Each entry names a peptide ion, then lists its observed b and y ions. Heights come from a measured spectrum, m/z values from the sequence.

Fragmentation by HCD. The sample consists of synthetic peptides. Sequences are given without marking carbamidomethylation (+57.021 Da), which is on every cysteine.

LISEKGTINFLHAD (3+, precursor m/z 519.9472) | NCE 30
134.045 = 27 "y1"
205.082 = 6 "y2"
227.175 = 29 "b2"
314.207 = 2 "b3"
342.141 = 49 "y3"
455.225 = 13 "y4"
558.296 = 39 "y10++"
571.345 = 2 "b5"
602.293 = 10 "y5"
622.817 = 7 "y11++"
628.366 = 3 "b6"
666.333 = 100 "y12++"
716.336 = 17 "y6"
722.875 = 25 "y13++"
729.414 = 6 "b7"
829.420 = 4 "y7"
930.468 = 5 "y8"
987.489 = 24 "y9"
1103.609 = 2 "b10"
1115.584 = 4 "y10"

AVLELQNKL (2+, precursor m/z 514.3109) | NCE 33
132.102 = 5 "y1"
171.113 = 84 "b2"
260.197 = 21 "y2"
284.197 = 19 "b3"
308.195 = 2 "y5++"
374.240 = 35 "y3"
413.239 = 13 "b4"
429.258 = 8 "y7++"
502.298 = 25 "y4"
526.324 = 2 "b5"
615.382 = 79 "y5"
744.425 = 63 "y6"
768.425 = 1 "b7"
857.509 = 100 "y7"
956.578 = 2 "y8"

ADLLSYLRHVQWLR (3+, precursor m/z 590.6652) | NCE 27
175.119 = 2 "y1"
187.071 = 8 "b2"
300.155 = 23 "b3"
413.239 = 2 "b4"
474.282 = 2 "y3"
497.788 = 3 "y7++"
535.293 = 3 "b9++"
554.330 = 8 "y8++"
584.827 = 2 "b10++"
602.341 = 6 "y4"
635.862 = 16 "y9++"
648.857 = 1 "b11++"
679.378 = 100 "y10++"
701.409 = 2 "y5"
735.920 = 58 "y11++"
792.462 = 24 "y12++"
838.468 = 2 "y6"
849.976 = 12 "y13++"

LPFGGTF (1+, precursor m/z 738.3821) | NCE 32
166.086 = 5 "y1"
211.144 = 56 "b2"
267.134 = 9 "y2"
358.213 = 23 "b3"
381.177 = 4 "y4"
415.234 = 22 "b4"
472.255 = 18 "b5"
528.245 = 7 "y5"
573.303 = 15 "b6"
625.298 = 100 "y6"

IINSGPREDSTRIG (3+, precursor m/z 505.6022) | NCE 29
227.175 = 6 "b2"
515.767 = 2 "y9++"
533.304 = 2 "y5"
544.278 = 4 "y10++"
587.794 = 10 "y11++"
644.816 = 100 "y12++"
701.358 = 30 "y13++"